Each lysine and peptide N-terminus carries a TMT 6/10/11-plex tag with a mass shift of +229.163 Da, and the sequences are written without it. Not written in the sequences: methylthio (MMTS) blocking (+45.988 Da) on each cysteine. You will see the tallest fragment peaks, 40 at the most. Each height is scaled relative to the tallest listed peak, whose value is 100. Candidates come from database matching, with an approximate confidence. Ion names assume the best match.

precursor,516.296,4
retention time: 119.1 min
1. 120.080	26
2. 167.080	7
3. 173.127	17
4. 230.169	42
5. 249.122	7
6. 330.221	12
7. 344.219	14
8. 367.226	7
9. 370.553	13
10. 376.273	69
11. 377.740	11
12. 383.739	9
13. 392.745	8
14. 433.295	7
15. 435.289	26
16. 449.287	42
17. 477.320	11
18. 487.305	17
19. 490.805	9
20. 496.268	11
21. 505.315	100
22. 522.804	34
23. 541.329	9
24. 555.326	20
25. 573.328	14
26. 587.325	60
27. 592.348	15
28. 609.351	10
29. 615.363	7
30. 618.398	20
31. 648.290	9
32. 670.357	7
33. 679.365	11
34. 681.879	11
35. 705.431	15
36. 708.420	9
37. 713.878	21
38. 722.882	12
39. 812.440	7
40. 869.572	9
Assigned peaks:
230.169 cleaved tag
344.219 b4^2
376.273 y1
383.739 b5-18^2
392.745 b5^2
449.287 b6^2
487.305 y2-18
505.315 y2
522.804 b7^2
587.325 b8^2
618.398 y3
670.357 b10-18^2
679.365 b10^2
705.431 y4
713.878 b11-18^2
722.882 b11^2
Proposed sequence: RITSPLM[+15.9949]EPSSIEK - fairly confident
PTMs: oxidation on M7; Bond coverage: 9 of 13; Neutral mass: 2061.155 Da; Residues whose order the peaks leave open: R1-S4, P9-S10

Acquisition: Organisms in this study: Mus musculus and Rattus norvegicus. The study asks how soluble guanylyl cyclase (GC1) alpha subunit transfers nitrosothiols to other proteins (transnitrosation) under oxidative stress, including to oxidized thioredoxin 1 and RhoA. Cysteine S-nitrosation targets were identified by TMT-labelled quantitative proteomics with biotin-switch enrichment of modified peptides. Peptides were produced with trypsin as the protease. The spectra were recorded on Q Exactive HF.